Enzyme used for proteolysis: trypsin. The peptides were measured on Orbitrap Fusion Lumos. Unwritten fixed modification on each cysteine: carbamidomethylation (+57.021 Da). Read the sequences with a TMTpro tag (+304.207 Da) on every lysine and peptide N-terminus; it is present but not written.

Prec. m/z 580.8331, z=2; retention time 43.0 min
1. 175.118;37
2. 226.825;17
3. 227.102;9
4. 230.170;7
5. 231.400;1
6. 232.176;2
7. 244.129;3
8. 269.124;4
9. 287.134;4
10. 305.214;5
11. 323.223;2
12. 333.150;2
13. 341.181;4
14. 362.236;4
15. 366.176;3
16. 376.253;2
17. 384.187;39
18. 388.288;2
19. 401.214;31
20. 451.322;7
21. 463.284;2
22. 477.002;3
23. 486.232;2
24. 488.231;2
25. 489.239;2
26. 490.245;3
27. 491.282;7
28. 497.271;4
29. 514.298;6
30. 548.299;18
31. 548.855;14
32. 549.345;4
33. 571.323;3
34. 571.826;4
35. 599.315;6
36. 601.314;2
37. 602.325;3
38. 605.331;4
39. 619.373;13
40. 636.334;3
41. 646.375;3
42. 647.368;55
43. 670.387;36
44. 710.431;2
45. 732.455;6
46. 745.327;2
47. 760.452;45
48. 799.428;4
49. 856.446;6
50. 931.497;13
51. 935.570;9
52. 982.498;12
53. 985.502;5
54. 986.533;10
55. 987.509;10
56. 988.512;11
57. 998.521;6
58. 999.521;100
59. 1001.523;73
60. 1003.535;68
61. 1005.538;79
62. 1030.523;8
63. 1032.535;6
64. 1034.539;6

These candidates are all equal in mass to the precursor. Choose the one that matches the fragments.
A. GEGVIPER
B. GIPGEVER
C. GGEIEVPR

Chosen: A (GEGVIPER). Compare the matched b and y ions: 10 for A, 4 for B and 5 for C.

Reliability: secure, 99%
Interpreted peaks: [(175.12, "y(1)"), (401.21, "y(3)"), (514.30, "y(4)"), (670.39, "y(6)"), (799.43, "y(7)"), (362.24, "b(1)"), (491.28, "b(2)"), (548.30, "b(3)"), (647.37, "b(4)"), (760.45, "b(5)"), (287.13, "y(2)-NH3"), (384.19, "y(3)-NH3"), (497.27, "y(4)-NH3"), (463.28, "a(2)"), (619.37, "a(4)"), (732.46, "a(5)"), (571.83, "precursor-H2O^2+"), (305.21, "intact tag")]